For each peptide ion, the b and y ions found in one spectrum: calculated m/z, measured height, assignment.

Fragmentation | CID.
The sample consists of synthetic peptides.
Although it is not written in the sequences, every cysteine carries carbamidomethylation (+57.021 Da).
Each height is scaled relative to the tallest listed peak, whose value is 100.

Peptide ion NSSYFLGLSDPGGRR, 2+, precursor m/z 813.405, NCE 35
289.114 1 b3
331.220 1 y2
429.233 1 y8++
445.263 1 y4
452.178 1 b4
457.744 1 y9++
514.286 1 y10++
542.316 100 y5
587.820 1 y11++
599.246 3 b5
657.343 2 y6
669.352 2 y12++
712.330 6 b6
726.349 1 b14++
744.375 1 y7
756.384 2 y14++
769.352 6 b7
857.459 1 y8
882.436 9 b8
914.480 1 y9
969.468 2 b9
1027.564 1 y10
1084.495 22 b10
1174.633 1 y11
1181.547 1 b11
1238.569 1 b12
1295.590 1 b13
1337.696 1 y12
1424.728 1 y13
1451.691 1 b14
1511.760 1 y14

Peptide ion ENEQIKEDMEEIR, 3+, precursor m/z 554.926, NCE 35
175.119 4 y1
209.126 2 y3++
244.093 2 b2
273.648 3 y4++
288.203 13 y2
339.168 10 y5++
373.135 13 b3
396.681 6 y6++
417.246 33 y3
436.211 1 b7++
461.203 4 y7++
493.725 2 b8++
501.194 1 b4
525.250 100 y8++
546.288 59 y4
559.245 1 b9++
581.792 34 y9++
614.278 7 b5
623.766 1 b10++
645.822 21 y10++
677.329 17 y5
688.288 4 b11++
710.343 19 y11++
742.373 1 b6
744.830 1 b12++
767.364 2 y12++
792.356 10 y6
871.416 1 b7
921.398 4 y7
986.443 1 b8
1049.493 1 y8
1117.483 1 b9
1162.577 1 y9
1246.526 1 b10

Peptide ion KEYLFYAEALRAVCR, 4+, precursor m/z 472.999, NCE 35
168.078 1 y2++
175.119 4 y1
211.108 1 b3++
221.124 1 y5+++
253.131 3 y4++
258.145 1 b2
258.818 1 y6+++
267.650 1 b4++
282.497 1 y7+++
325.512 1 y8+++
331.182 2 y5++
335.150 2 y2
341.184 9 b5++
349.191 20 y9+++
387.724 13 y6++
403.545 60 y10+++
421.208 4 b3
423.242 37 y7++
434.218 1 y3
452.568 20 y11+++
462.247 7 b11+++
487.764 37 y8++
490.262 3 y12+++
505.255 3 y4
522.755 4 b8++
523.282 66 y9++
534.292 32 b4
544.617 3 y13+++
558.274 6 b9++
572.292 2 b14+++
587.631 5 y14+++
604.814 100 y10++
614.816 1 b10++
661.356 1 y5
678.348 4 y11++
681.361 41 b5
728.385 1 b12++
774.440 1 y6
816.422 1 y13++
844.424 9 b6
845.477 5 y7
915.461 2 b7
1044.504 1 b8
1045.557 1 y9
1115.541 1 b9
1208.620 1 y10

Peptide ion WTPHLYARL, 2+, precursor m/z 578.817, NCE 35
288.134 9 b2
288.203 9 y2
318.169 1 b5++
318.197 1 y5++
359.240 1 y3
385.187 1 b3
386.727 5 y6++
435.219 100 b7++
435.253 100 y7++
485.777 3 y8++
513.269 24 b8++
522.246 30 b4
522.303 30 y4
635.330 10 b5
635.388 10 y5
772.446 2 y6
798.393 1 b6
869.430 27 b7
869.499 27 y7
970.547 1 y8
1025.532 1 b8

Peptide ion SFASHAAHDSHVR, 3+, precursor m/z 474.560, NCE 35
175.119 2 y1
206.127 1 y3++
235.108 14 b2
249.643 2 y4++
274.187 1 y2
301.140 1 b6++
306.145 3 b3
307.156 2 y5++
375.686 4 y6++
393.177 1 b4
405.188 5 b8++
411.204 4 y7++
411.246 4 y3
446.723 14 y8++
462.702 41 b9++
498.278 7 y4
506.218 2 b10++
515.252 9 y9++
530.236 1 b5
558.768 37 y10++
574.747 3 b11++
594.287 100 y11++
601.273 2 b6
613.305 8 y5
624.281 3 b12++
667.821 2 y12++
672.310 3 b7
750.364 2 y6
809.369 1 b8
821.401 2 y7
892.438 2 y8
924.396 1 b9
1011.428 1 b10
1029.497 1 y9

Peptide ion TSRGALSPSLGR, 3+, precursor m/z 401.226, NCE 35
173.098 1 b3++
173.116 1 y3++
175.119 1 y1
189.087 1 b2
232.140 6 y2
237.127 1 b5++
265.158 100 y5++
293.669 6 b6++
308.674 22 y6++
337.185 23 b7++
345.188 8 b3
345.224 8 y3
365.216 1 y7++
385.711 8 b8++
402.210 1 b4
429.227 3 b9++
429.246 3 y9++
432.257 11 y4
473.247 2 b5
485.769 3 b10++
507.296 7 y10++
514.280 1 b11++
529.309 47 y5
550.812 5 y11++
586.331 15 b6
616.341 4 y6
673.363 39 b7
729.425 1 y7
770.416 1 b8
857.448 1 b9
857.484 1 y9

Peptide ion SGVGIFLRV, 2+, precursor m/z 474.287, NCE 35
145.061 1 b2
244.129 15 b3
267.674 1 y4++
274.187 15 y2
301.151 10 b4
324.216 1 y5++
352.726 1 y6++
387.271 22 y3
402.261 31 y7++
414.235 52 b5
415.748 63 b8++
430.771 1 y8++
534.340 100 y4
561.303 9 b6
647.424 15 y5
674.387 7 b7
704.445 67 y6
803.514 2 y7
830.488 9 b8
860.535 1 y8

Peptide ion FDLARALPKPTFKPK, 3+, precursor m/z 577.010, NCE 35
244.166 10 y2
260.168 1 y4++
263.103 7 b2
302.166 2 b5++
359.218 25 y6++
372.261 3 y3
376.187 6 b3
394.227 7 b7++
423.266 5 y7++
442.753 8 b8++
447.224 6 b4
471.792 10 y8++
506.801 11 b9++
519.329 12 y4
528.334 22 y9++
555.327 40 b10++
563.853 4 y10++
603.325 11 b5
605.851 3 b11++
620.377 12 y5
641.903 2 y11++
674.362 8 b6
677.422 13 y12++
679.385 7 b12++
717.429 94 y6
733.964 31 y13++
743.432 90 b13++
787.446 100 b7
791.477 30 y14++
791.959 30 b14++
845.524 3 y7
884.499 3 b8
942.577 7 y8
1012.594 39 b9
1055.661 1 y9
1357.763 1 b12
1466.921 1 y13

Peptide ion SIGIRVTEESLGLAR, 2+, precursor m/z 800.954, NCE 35
246.156 3 y2
258.145 6 b3
359.240 3 y3
364.227 2 b7++
371.229 14 b4
373.214 1 y7++
416.262 14 y4
488.259 2 y9++
493.269 5 b9++
527.330 32 b5
529.346 11 y5
536.785 7 b10++
593.327 2 b11++
615.844 14 y11++
616.378 100 y6
621.838 4 b12++
626.398 10 b6
672.386 25 y12++
700.896 10 y13++
713.899 8 b14++
727.446 26 b7
745.420 93 y7
757.438 23 y14++
856.489 65 b8
874.463 28 y8
975.511 78 y9
985.531 80 b9
1072.563 17 b10
1074.579 81 y10
1185.647 26 b11
1230.680 3 y11
1242.669 39 b12
1343.764 6 y12
1355.753 26 b13
1400.786 1 y13
1426.790 49 b14
1513.870 1 y14

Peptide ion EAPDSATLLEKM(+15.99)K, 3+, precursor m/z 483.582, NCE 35
147.578 1 y2++
201.087 4 b2
211.625 1 y3++
276.147 1 y4++
294.148 1 y2
298.140 1 b3
332.689 1 y5++
389.231 1 y6++
413.167 1 b4
422.243 1 y3
439.754 7 y7++
475.273 13 y8++
500.199 1 b5
518.789 11 y9++
551.286 1 y4
576.302 23 y10++
578.298 1 b11++
624.829 100 y11++
651.816 1 b12++
660.347 1 y12++
664.370 1 y5
672.284 1 b7
785.368 1 b8
898.452 1 b9
1027.494 1 b10

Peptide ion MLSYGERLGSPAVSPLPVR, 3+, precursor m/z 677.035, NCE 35
245.132 6 b2
274.187 2 y2
291.192 8 y5++
332.164 4 b3
334.708 7 y6++
371.240 10 y3
384.242 2 y7++
419.200 2 b7++
468.287 54 y9++
475.742 5 b8++
484.324 3 y4
495.227 5 b4
504.253 6 b9++
511.803 9 y10++
540.314 5 y11++
547.769 15 b10++
552.249 2 b5
581.377 64 y5
596.295 16 b11++
596.856 9 y12++
631.814 32 b12++
668.409 100 y6
681.348 2 b13++
724.864 30 b14++
739.428 7 y14++
767.477 37 y7
767.939 37 y15++
829.932 4 b16++
837.392 7 b7
838.515 7 y8
849.470 20 y16++
927.993 3 b18++
935.567 14 y9
949.528 10 y18++
950.476 10 b8
1007.498 9 b9
1022.599 2 y10
1079.621 2 y11
1094.530 30 b10
1191.583 1 b11
1192.705 1 y12
1262.620 2 b12
1348.806 1 y13
1361.688 2 b13
1448.720 1 b14